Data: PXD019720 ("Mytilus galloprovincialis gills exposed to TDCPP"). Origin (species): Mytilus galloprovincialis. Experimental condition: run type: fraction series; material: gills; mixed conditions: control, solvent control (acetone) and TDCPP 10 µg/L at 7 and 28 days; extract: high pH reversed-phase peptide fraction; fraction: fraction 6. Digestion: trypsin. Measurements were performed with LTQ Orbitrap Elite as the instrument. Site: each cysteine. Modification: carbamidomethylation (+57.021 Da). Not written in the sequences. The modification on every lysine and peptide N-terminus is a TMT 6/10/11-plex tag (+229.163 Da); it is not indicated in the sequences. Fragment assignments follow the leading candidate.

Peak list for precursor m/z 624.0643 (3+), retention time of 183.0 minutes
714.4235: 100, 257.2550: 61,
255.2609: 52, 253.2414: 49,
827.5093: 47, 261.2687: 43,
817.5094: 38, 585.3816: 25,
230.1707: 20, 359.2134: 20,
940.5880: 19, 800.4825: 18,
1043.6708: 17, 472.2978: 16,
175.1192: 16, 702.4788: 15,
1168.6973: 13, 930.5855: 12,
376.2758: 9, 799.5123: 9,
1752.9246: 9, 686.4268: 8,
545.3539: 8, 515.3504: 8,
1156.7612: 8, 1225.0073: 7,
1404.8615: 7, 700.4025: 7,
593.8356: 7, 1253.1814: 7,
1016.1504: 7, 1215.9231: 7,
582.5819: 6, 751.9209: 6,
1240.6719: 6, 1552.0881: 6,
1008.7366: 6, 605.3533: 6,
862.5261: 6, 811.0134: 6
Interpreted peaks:
  175.1192 y1
  702.4788 y4
  817.5094 y5
  930.5855 y6
  1043.6708 y7
  1156.7612 y8
  359.2134 b1
  472.2978 b2
  585.3816 b3
  714.4235 b4
  827.5093 b5
  940.5880 b6
  1168.6973 b8
  515.3504 y2-NH3
  800.4825 y5-NH3
  686.4268 a4
  799.5123 a5
  230.1707 tag ion
Peptide: EILEILIN(deam)GLKR
ID confidence: very strong, 99%
Calculated monoisotopic mass: 1869.1705 Da | Bond coverage: 9 of 11 | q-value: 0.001 | Protein match: glutamine--fructose-6-phosphate transaminase (isomerizing) (MGAL_10B057027, A0A8B6ETS8) | Species: Mytilus galloprovincialis | Neutral mass: 1869.171 Da | Order taken from the database: G9-K11